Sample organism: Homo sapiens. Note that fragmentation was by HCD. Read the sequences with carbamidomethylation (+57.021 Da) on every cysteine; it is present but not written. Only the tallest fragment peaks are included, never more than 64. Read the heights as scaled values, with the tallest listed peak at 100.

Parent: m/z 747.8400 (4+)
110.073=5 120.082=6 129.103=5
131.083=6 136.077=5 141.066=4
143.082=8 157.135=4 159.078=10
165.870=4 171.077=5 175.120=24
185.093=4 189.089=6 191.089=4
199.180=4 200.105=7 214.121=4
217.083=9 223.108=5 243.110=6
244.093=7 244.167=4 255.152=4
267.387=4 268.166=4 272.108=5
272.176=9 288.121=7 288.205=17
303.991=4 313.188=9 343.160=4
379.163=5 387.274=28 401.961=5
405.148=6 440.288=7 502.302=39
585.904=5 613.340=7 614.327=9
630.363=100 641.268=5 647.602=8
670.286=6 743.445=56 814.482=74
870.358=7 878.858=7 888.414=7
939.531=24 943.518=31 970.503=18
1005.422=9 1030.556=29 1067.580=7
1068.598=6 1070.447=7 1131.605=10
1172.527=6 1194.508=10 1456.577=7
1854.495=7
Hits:
* ASMDNENMHTPDIGGQ(+0.98)GTTSEAIQDVIR [35%]
* ASMDNEN(+0.98)MHTPDIGGQGTTSEAIQDVIR [35%]
* ASMDN(+0.98)ENMHTPDIGGQGTTSEAIQDVIR [25%]
The doubt is over which residue is modified.
Fragment matches (best match):
110.073=5 [immonium H] 120.082=6 [unassigned] 129.103=5 [unassigned]
131.083=6 [a_2] 136.077=5 [unassigned] 141.066=4 [b_2-18]
143.082=8 [unassigned] 157.135=4 [unassigned] 159.078=10 [b_2]
165.870=4 [unassigned] 171.077=5 [int(TS-18)] 175.120=24 [y_1]
185.093=4 [unassigned] 189.089=6 [int(TS)] 191.089=4 [unassigned]
199.180=4 [unassigned] 200.105=7 [unassigned] 214.121=4 [unassigned]
217.083=9 [int(SE)] 223.108=5 [unassigned] 243.110=6 [unassigned]
244.093=7 [int(NE)] 244.167=4 [unassigned] 255.152=4 [unassigned]
267.387=4 [unassigned] 268.166=4 [unassigned] 272.108=5 [b_3-18]
272.176=9 [unassigned] 288.121=7 [int(Q(+0.98)GT)] 288.205=17 [y_2]
303.991=4 [unassigned] 313.188=9 [int(AIQ)] 343.160=4 [unassigned]
379.163=5 [unassigned] 387.274=28 [y_3] 401.961=5 [unassigned]
405.148=6 [b_4] 440.288=7 [unassigned] 502.302=39 [y_4]
585.904=5 [unassigned] 613.340=7 [y_5-17] 614.327=9 [unassigned]
630.363=100 [y_5] 641.268=5 [unassigned] 647.602=8 [unassigned]
670.286=6 [unassigned] 743.445=56 [y_6] 814.482=74 [y_7]
870.358=7 [unassigned] 878.858=7 [b_17^2] 888.414=7 [unassigned]
939.531=24 [unassigned] 943.518=31 [y_8] 970.503=18 [unassigned]
1005.422=9 [unassigned] 1030.556=29 [y_9] 1067.580=7 [unassigned]
1068.598=6 [unassigned] 1070.447=7 [unassigned] 1131.605=10 [y_10]
1172.527=6 [unassigned] 1194.508=10 [unassigned] 1456.577=7 [b_13]
1854.495=7 [unassigned]